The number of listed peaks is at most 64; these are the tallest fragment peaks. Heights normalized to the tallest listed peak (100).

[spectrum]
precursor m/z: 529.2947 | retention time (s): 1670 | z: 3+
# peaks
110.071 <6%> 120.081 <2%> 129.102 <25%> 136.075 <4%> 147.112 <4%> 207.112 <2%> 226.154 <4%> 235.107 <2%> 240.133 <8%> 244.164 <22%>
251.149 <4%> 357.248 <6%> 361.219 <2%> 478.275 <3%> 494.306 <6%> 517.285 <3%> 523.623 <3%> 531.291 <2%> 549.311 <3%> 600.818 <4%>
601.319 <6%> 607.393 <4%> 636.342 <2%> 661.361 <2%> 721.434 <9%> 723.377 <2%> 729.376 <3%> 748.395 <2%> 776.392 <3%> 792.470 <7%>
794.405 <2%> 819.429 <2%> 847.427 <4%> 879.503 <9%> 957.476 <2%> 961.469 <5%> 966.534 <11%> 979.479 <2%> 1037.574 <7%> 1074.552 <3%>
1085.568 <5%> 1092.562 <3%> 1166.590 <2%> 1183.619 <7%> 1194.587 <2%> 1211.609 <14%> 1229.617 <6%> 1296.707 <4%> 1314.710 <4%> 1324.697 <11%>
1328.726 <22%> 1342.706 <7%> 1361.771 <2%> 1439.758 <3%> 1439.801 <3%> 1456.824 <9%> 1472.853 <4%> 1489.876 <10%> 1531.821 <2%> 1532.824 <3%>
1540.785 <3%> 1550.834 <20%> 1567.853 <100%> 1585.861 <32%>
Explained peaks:
ion	m/z
y(1)	147.112
y(2)	244.164
y(3)	357.248
y(4)	494.306
y(5)	607.393
y(6)	721.434
y(6)^2	361.219
y(7)	792.470
y(8)	879.503
y(9)	966.534
y(10)	1037.574
y(11)^2	600.818
y(12)	1328.726
y(13)	1456.824
b(7)	794.405
b(9)	979.479
b(10)	1092.562
b(11)	1229.617
b(12)	1342.706
b(13)	1439.758
y(1)-18	129.102
y(2)-18	226.154
y(13)-17	1439.801
b(2)-18	240.133
b(4)-18	531.291
b(7)-18	776.392
b(8)-18	847.427
b(9)-18	961.469
b(10)-18	1074.552
b(11)-18	1211.609
b(12)-18	1324.697
a(12)	1314.710
parent-17^3	523.623
parent	1585.861
int. YA-28	207.112
int. YA	235.107
int. LH	251.149
int. NLHL	478.275
immonium H	110.071
immonium Y	136.075
y(11)^2 M+1	601.319
Peptide call: EKKYASSANLHLPK, confident
PTMs: none | Elemental formula: C71H116N20O21 | Precursor error: -0.1 ppm | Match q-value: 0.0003 | Protein: Alpha-1-antiproteinase (SERPINA1, P34955) | Residues: 299-312 | Protein's organism: Bos taurus | Stretches of unproven order: none

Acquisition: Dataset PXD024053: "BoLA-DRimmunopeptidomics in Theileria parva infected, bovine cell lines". The sample originates from Bos taurus. The peptides went into the measurement without being digested by a protease.